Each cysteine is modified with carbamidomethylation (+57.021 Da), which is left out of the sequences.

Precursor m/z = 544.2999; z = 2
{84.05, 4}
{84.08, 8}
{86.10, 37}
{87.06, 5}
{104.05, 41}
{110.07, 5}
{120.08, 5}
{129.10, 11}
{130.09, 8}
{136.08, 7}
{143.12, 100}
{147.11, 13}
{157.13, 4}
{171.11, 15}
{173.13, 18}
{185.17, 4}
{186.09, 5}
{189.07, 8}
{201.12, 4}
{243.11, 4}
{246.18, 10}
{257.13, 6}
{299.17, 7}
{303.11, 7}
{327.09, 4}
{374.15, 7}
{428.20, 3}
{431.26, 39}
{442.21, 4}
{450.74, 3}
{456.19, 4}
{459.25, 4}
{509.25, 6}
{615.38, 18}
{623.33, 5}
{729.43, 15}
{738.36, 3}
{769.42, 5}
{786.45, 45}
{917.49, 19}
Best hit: GIMGNAIGQVK
Confidence in the match: secure
Other candidates: none close
Mods: none | Chemical formula: C46H82N14O14S | Calculated mass: 1086.5856 Da | Share of listed intensity explained: 85% | Bond coverage: 7 of 10 | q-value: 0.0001 | Neutral mass: 1086.585 Da
Assigned peaks: 143.12 = a2, 786.45 = y8, 104.05 = immonium M, 431.26 = y4, 86.10 = immonium L/I, 917.49 = y9, 615.38 = y6, 729.43 = y7, 171.11 = b2, 147.11 = y1, 129.10 = y1-H2O, 246.18 = y2, 130.09 = y1-NH3, 189.07 = MG internal, 84.08 = immonium K-NH3, 303.11 = MGN internal, 299.17 = NAI internal, 374.15 = MGNA internal, 87.06 = immonium N, 186.09 = NA internal, 769.42 = y8-NH3, 459.25 = y9²⁺, 456.19 = b5-NH3, 243.11 = GNA internal, 84.05 = immonium Q-NH3, 450.74 = y9-NH3²⁺

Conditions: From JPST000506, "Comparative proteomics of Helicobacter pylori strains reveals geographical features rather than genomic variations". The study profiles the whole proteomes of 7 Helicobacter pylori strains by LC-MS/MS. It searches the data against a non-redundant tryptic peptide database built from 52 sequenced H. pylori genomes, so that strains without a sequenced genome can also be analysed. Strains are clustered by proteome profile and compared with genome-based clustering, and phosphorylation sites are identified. The digest was prepared with trypsin.